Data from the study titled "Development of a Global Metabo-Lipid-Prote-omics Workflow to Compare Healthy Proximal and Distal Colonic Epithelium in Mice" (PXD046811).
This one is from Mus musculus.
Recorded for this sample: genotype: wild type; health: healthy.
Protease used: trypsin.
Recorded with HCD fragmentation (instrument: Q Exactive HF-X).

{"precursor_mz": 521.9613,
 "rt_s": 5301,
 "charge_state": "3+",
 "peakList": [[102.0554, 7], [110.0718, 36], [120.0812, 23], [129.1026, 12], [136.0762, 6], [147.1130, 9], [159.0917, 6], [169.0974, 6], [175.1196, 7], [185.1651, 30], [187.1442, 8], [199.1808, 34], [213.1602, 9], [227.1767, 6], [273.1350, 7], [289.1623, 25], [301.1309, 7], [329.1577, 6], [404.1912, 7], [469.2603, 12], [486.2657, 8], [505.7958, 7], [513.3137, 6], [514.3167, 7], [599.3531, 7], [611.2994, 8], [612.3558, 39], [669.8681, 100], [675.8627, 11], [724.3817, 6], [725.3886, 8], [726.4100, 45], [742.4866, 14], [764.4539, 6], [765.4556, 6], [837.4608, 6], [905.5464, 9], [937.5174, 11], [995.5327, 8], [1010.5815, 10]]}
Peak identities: 147.11 (y1), 669.87 (y12²⁺), 486.27 (b9²⁺), 129.10 (y1-H2O), 120.08 (immonium F)
Suggested sequence: KPGNFRGTLDAFLK (prob. 60%)
Neutral mass: 1562.862 Da